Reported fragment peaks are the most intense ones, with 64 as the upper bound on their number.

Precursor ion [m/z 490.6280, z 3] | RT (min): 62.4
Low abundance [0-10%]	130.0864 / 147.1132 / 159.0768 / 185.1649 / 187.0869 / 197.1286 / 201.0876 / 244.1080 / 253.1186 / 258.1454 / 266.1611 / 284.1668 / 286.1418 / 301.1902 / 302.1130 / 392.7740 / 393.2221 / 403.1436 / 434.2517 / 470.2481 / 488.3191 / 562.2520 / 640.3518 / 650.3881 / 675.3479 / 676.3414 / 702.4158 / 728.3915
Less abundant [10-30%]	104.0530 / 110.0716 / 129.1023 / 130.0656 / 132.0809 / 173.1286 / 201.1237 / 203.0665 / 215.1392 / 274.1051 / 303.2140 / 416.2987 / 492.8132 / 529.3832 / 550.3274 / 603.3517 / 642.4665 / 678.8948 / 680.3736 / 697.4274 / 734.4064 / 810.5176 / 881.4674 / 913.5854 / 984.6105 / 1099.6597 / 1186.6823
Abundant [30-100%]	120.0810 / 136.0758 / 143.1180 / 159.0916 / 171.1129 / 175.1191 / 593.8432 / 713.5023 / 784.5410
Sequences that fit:
1. LGLSDAEAALLIKR	0.99
Monoisotopic mass: 1468.8613 Da
Precursor error: +0.6 ppm
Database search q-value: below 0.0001
Neutral mass: 1468.862 Da
Order not fixed by the main ion series: none
Annotated peaks: a2 (143.1180); b2 (171.1129); int(LS-28) (173.1286); y1 (175.1191); int(AE) (201.0876); int(LS) (201.1237); int(SD) (203.0665); int(GLS) (258.1454); int(SDA) (274.1051); y2 (303.2140); y7(2+) (392.7740); int(SDAE) (403.1436); y3 (416.2987); y9(2+) (492.8132); y4 (529.3832); y10(2+) (550.3274); y11(2+) (593.8432); y5 (642.4665); y12(2+) (650.3881); y13(2+) (678.8948); y6 (713.5023); y7 (784.5410); y8 (913.5854); y11 (1186.6823)

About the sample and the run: The sample under study is from Maribacter sp. MAR_2009_72. Recorded for this sample: strain: MAR_2009_72 (DSM 29384); material: cells; medium: HaHa_100V with 0.3 g/L casamino acids; treatment: galactose; dose: 2 g/L; time: harvest at OD600 0.25. The proteins underwent trypsin digestion. Instrument = Q Exactive HF; fragmentation = HCD.